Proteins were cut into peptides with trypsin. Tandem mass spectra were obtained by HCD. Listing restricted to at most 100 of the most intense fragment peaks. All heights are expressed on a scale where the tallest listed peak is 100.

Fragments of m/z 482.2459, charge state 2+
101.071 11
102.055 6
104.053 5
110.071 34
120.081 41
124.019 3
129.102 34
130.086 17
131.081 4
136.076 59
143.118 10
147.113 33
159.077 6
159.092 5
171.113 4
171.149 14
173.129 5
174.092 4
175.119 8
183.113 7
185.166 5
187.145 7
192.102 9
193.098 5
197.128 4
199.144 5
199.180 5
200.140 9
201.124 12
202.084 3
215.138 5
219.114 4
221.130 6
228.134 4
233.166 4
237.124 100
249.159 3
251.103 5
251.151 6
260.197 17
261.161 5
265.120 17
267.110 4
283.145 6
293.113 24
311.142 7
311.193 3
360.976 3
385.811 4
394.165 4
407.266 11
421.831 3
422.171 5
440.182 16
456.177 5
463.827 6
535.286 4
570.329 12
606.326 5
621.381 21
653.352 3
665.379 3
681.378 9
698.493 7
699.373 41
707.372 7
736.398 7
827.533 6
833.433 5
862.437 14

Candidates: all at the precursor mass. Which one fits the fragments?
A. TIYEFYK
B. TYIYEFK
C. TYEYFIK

It's C: TYEYFIK. b and y ion matches: 3 for A, 4 for B and 8 for C.

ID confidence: 0.99
What each peak is:
- a2, 237.124
- Imm-Y, 136.076
- y5, 699.373
- Imm-F, 120.081
- y1-H2O, 129.102
- y1, 147.113
- int YE, 293.113
- y2, 260.197
- y1-NH3, 130.086
- b2, 265.120
- int EYF, 440.182
- y6, 862.437
- y4, 570.329
- y3, 407.266
- int YF, 311.142
- int YF-CO, 283.145
- Imm-E, 102.055
- int FI, 261.161
- int EYF-H2O, 422.171
- int YEY, 456.177
- int FI-CO, 233.166
- b3, 394.165